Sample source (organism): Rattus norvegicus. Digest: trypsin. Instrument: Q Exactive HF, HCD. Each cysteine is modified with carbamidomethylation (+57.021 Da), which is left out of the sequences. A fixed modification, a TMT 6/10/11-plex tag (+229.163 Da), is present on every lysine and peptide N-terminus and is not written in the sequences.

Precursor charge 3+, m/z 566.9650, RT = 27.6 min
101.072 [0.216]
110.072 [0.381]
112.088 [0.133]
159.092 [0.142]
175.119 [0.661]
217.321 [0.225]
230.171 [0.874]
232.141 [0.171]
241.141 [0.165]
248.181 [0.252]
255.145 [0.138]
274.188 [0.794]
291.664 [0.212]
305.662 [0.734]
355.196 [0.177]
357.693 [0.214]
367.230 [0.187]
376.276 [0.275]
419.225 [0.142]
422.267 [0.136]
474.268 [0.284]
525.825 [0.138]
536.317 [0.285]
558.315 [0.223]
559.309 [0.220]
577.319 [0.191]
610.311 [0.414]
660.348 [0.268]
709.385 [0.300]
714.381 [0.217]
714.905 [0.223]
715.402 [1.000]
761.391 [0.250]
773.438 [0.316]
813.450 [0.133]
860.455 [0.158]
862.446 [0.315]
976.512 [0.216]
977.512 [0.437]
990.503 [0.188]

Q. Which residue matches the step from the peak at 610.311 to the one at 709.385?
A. The residue matching the gap of 99.074 is valine (V), residue mass 99.068.

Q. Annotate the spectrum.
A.
101.072 → Imm-Q
110.072 → Imm-H
112.088 → Imm-R-NH3
159.092 → Imm-W
175.119 → y1
230.171 → whole tag
232.141 → y2
241.141 → b2^2
305.662 → b3^2
355.196 → b4^2
367.230 → b1
419.225 → b5^2
474.268 → y4
610.311 → b3
660.348 → y5
709.385 → b4
761.391 → y6
862.446 → y7
990.503 → y8

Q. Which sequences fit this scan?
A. HNEVQTTWLEGR [firm]

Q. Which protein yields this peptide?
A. E3 ubiquitin-protein ligase TRIM35 (Trim35, Q5RKG6), residues 175 to 186.

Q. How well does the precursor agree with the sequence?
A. Error +2.6 ppm vs. calculated m/z 566.9636.

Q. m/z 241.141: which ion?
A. What appears at m/z 241.141 is b2^2, namely the first 2 residues (HN), charge 2+.

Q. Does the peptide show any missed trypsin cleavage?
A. No missed cleavages.